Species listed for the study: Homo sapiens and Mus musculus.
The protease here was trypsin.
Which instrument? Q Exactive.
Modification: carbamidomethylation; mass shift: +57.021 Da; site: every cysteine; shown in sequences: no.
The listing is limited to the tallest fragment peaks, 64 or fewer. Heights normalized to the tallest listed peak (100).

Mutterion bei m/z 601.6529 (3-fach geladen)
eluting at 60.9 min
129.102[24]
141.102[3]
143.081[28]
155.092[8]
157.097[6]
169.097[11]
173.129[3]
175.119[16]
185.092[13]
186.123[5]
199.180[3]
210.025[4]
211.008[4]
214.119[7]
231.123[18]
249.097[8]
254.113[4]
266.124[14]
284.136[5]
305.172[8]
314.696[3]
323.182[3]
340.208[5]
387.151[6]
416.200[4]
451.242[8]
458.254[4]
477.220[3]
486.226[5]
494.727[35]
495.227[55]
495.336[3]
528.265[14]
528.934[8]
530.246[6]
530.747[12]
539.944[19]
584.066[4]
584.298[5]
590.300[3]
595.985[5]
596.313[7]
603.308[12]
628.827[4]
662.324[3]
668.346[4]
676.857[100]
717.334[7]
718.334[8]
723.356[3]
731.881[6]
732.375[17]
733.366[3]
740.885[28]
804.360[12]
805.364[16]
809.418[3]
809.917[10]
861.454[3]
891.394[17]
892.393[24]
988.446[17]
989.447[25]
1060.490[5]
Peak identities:
y11^2: 676.857
y12^2: 740.885
y13^3: 539.944
y12-NH3^2: 732.375
y1: 175.119
b2-NH3: 169.097
b3-H2O: 305.172
b4: 451.242
y12-H2O^2: 731.881
b2: 186.123
y11-NH3^2: 668.346
y13^2: 809.418
y5^2: 314.696
b3: 323.182
Rank 1: GKHQPWQSPERPLSR
Conf.: 90%
Precursor mass error: +1.8 ppm | Matched intensity: 31% | Bonds covered: 5 of 14 | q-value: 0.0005 | Protein match: Zinc phosphodiesterase ELAC protein 2 (ELAC2, Q9BQ52) | Location: 192-206 | Protein's organism: Homo sapiens | Order not shown by the fragments: G1-K2, P5-E10, R11-S14